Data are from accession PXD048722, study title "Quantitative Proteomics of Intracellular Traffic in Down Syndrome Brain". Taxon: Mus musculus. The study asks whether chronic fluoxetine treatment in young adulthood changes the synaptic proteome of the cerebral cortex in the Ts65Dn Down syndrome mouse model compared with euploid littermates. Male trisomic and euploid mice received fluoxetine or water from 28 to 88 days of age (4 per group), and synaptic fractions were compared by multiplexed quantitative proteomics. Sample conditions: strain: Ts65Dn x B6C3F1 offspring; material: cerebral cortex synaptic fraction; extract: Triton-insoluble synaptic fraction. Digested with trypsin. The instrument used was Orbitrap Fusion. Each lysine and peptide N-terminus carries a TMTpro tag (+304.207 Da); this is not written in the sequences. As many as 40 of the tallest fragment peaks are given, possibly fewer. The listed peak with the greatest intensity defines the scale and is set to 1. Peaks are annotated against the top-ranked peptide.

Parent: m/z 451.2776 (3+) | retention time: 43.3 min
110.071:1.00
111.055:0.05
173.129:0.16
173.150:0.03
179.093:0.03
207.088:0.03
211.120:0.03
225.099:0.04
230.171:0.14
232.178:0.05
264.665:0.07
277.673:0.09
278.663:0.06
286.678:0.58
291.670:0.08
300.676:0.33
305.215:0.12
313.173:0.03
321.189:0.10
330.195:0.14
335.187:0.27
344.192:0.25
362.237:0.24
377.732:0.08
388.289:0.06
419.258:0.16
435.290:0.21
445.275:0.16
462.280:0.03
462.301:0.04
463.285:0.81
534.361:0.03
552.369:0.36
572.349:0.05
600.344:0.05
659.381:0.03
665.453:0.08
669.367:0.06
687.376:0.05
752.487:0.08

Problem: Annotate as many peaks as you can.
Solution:
110.071: imm(H)
463.285: b2+
552.369: y2+
300.676: b3++
335.187: b4-H2O++
344.192: b4++
362.237: b1+
435.290: a2+
445.275: y5++
305.215: cleaved tag
752.487: y4+
665.453: y3+
291.670: b3-H2O++
669.367: b4-H2O+
600.344: b3+
572.349: a3+
687.376: b4+
225.099: internal HS
207.088: internal HS-H2O
659.381: a4+
534.361: y2-H2O+

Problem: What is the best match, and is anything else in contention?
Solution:
1. GTHSLTK (99%)

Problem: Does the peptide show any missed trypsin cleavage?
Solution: The peptide contains none.

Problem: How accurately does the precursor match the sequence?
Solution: That is an error of -0.5 ppm, since the calculated m/z is 451.2778.

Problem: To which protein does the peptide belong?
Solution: Cystatin-C (Cst3, P21460), residues 128 to 134.